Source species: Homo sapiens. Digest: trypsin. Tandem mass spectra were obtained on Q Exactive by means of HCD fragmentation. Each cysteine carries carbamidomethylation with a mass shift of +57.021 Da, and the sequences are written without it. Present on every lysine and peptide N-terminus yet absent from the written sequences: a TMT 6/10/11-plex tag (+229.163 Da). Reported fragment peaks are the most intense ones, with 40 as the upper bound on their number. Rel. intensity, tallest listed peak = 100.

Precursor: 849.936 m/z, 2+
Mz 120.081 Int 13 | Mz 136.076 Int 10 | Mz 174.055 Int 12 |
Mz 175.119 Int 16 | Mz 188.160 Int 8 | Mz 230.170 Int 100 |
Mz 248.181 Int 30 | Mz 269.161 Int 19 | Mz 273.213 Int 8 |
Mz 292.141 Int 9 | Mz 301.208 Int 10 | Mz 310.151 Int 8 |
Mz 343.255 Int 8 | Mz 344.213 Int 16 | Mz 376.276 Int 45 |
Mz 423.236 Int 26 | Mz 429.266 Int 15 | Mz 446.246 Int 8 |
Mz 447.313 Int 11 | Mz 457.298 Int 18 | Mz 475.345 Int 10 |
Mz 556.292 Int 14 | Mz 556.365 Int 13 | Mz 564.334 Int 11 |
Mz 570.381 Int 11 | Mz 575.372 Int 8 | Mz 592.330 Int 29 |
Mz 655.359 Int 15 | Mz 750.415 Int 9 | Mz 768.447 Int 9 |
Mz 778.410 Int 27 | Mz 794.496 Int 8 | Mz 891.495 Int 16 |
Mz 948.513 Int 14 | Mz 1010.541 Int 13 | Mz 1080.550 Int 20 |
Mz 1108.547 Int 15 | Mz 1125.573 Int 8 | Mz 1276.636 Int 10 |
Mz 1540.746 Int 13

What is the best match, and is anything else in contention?
AQYWLGCPAPGHL
Estimated confidence: secure

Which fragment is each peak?
y2 269.161, y4 423.236, b1 301.208, b2 429.266, b3 592.330, b4 778.410, b5 891.495, b6 948.513, b7 1108.547, b9 1276.636, a1 273.213, a3 564.334, a4 750.415, a7 1080.550, int(PGH) 292.141, imm(Y) 136.076, tag ion 230.170

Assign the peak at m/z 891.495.
The m/z 891.495 peak is b5, meaning the first 5 residues (AQYWL), charge 1+.

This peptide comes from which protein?
Vitronectin (VTN, P04004), residues 466 to 478.

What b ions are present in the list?
b1, b2, b3, b4, b5, b6, b7 and b9.

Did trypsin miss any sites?
None were missed.